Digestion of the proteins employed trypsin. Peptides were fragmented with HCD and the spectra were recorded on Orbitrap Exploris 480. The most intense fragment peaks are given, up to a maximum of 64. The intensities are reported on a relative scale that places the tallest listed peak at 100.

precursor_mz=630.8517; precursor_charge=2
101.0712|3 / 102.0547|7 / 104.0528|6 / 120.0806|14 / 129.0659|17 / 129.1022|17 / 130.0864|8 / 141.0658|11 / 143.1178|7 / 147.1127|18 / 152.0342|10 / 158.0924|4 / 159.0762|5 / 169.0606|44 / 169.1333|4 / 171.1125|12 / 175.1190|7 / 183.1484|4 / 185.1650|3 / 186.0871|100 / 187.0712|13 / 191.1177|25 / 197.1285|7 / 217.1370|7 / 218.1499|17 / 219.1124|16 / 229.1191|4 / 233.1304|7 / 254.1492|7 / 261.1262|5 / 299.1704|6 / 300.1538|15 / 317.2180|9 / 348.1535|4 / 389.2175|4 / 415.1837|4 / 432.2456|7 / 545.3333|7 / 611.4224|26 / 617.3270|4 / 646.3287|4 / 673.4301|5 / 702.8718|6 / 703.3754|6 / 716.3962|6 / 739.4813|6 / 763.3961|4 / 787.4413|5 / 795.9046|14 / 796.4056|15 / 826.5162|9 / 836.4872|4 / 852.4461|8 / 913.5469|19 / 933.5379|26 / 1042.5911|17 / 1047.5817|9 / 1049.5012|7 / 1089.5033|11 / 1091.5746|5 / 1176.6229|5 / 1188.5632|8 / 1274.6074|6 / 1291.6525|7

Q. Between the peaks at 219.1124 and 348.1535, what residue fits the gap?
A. Observed 129.0411, residue mass 129.0426, matched to glutamate (E).

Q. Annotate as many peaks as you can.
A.
175.1190  y1 +R
611.4224  y5
739.4813  y6 +Q
826.5162  y7 +S
913.5469  y8 +S
1042.5911  y9 +E
219.1124  b2 +AF
348.1535  b3 +E
158.0924  y1-NH3
191.1177  a2
101.0712  imm. Q
102.0547  imm. E
120.0806  imm. F

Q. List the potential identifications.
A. AFESSQPILLR
Conf.: 99%
Further peaks fit a co-eluting peptide: GQLGELDENPYKLDVAK/3 at m/z 630.33, with y1 147.1127, b2 186.0871, y2 218.1499, b3 299.1704, y3 317.2180, y4 432.2456, y7 836.4872, y8 933.5379, y9 1047.5817, y10 1176.6229, y11 1291.6525